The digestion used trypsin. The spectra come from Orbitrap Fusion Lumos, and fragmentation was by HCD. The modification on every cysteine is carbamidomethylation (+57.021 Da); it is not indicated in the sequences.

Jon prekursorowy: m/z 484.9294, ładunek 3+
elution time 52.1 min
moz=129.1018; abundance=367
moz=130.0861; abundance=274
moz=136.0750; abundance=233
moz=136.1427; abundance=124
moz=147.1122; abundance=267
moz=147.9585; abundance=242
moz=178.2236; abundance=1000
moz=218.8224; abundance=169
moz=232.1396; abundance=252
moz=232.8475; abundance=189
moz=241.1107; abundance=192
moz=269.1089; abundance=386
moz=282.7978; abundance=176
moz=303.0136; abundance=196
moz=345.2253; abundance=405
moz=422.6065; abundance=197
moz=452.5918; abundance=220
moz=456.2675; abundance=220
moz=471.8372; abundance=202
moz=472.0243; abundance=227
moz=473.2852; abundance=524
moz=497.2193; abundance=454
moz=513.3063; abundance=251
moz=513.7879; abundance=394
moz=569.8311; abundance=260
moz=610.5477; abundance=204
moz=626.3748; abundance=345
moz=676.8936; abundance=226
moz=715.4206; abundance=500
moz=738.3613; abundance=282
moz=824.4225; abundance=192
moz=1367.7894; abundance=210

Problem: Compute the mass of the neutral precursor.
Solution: 1451.766 Da, calculated as (m/z − 1.00728) × 3.

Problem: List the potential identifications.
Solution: HMLDLQK(+114.04)QLGR
Conf.: 99%

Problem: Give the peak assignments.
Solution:
232.1396,y(2)+
345.2253,y(3)+
473.2852,y(4)+
715.4206,y(5)+
269.1089,b(2)+
497.2193,b(4)+
738.3613,b(6)+
241.1107,a(2)+

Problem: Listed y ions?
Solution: y2, y3, y4 and y5.

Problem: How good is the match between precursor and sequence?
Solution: Computed m/z 484.9295, giving -0.2 ppm error.

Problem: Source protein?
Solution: Endophilin-B2 (SH3GLB2, Q9NR46), residues 270 to 280.

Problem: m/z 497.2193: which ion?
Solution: The peak at m/z 497.2193 belongs to b(4)+, i.e. the first 4 residues (HMLD), charge 1+.